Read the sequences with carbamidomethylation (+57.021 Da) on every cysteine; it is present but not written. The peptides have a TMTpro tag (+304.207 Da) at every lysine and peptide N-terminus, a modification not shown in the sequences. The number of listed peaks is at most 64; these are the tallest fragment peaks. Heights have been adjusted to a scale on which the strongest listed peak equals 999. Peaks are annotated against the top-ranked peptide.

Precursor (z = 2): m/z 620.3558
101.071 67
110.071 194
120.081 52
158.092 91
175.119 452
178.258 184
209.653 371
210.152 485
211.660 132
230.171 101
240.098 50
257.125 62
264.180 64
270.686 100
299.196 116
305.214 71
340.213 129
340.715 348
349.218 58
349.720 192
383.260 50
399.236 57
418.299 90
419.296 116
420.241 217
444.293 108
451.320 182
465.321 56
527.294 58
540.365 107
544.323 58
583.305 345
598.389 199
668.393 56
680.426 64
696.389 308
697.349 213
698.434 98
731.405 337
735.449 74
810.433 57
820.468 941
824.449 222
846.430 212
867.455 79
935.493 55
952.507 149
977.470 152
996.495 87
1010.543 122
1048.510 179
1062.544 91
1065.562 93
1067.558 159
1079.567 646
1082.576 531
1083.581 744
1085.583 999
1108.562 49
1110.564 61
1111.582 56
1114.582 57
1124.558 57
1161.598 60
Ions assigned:
175.119  y1
544.323  y4
820.468  y6
420.241  b1
583.305  b2
696.389  b3
824.449  b4
952.507  b5
158.092  y1-NH3
399.236  y3-NH3
527.294  y4-NH3
668.393  a3
101.071  imm. Q
305.214  whole tag
Peptide: DYIQQLR, probability 99%
Formula: C49[13C]7H91N13[15N]2O16
Mass error: +2.2 ppm
Matched intensity: 26%
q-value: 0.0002
Protein's organism: Mus musculus
Measured neutral mass: 1238.697 Da
Order taken from the database: none

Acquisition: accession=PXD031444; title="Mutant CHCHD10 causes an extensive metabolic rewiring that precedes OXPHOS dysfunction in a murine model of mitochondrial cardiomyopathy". The specimen is from Mus musculus. Experimental condition: material: heart. Digestion: trypsin. Precursors were fragmented using HCD; instrument: Orbitrap Fusion Lumos.